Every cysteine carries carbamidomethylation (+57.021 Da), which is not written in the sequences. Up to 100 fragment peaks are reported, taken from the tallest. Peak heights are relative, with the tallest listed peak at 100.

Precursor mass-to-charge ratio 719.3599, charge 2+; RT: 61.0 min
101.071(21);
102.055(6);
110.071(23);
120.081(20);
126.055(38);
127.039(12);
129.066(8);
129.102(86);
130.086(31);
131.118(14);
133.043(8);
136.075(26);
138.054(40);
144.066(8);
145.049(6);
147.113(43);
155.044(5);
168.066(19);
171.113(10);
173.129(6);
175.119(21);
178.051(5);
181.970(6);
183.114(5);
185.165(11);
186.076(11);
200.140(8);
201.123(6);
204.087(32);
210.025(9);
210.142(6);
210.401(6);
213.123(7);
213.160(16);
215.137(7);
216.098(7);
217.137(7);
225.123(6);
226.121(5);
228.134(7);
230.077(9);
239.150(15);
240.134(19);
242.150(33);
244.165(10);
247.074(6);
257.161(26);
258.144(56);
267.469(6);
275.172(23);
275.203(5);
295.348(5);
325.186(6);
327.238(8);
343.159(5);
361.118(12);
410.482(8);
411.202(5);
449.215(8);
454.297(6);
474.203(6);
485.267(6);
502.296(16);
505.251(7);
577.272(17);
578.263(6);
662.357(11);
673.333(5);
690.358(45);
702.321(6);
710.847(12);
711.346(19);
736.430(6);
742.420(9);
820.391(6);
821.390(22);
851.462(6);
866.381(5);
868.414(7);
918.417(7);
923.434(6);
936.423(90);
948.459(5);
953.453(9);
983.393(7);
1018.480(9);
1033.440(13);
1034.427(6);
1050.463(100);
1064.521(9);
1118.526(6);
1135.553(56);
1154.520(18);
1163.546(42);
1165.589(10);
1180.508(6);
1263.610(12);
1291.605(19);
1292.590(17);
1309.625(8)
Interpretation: RYEQIMDNIQK [high, 99%]
Modified residues: none; Mass error: -2.1 ppm; Intensity explained: 54%; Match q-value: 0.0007; From protein: Uncharacterized protein (DPMN_145070, A0A9D4F590); Location: 178-188; Measured neutral mass: 1436.705 Da; Order not fixed by the main ion series: R1-E3
Ions assigned:
y1: 147.113
y2: 275.172
y4: 502.296
b3: 449.215
b4: 577.272
b5: 690.358
b6: 821.390
b6^2: 411.202
b7: 936.423
b8: 1050.463
b9: 1163.546
b10: 1291.605
y1-H2O: 129.102
y1-NH3: 130.086
y2-H2O: 257.161
y2-NH3: 258.144
y4-NH3: 485.267
y10-H2O: 1263.610
b5-NH3: 673.333
b7-H2O: 918.417
b8-NH3: 1033.440
a5: 662.357
a9: 1135.553
parent-NH3^2: 710.847
int(DNI): 343.159
int(MDN): 361.118
int(IMDN): 474.203
imm Q: 101.071
imm E: 102.055
imm Y: 136.075
parent-NH3^2 13C: 711.346

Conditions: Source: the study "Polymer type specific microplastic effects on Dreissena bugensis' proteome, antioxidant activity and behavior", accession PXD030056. The sample under study is from Dreissena rostriformis bugensis. Sample details: material: digestive gland. The proteins were cleaved with trypsin. Note that the instrument was Q Exactive HF-X.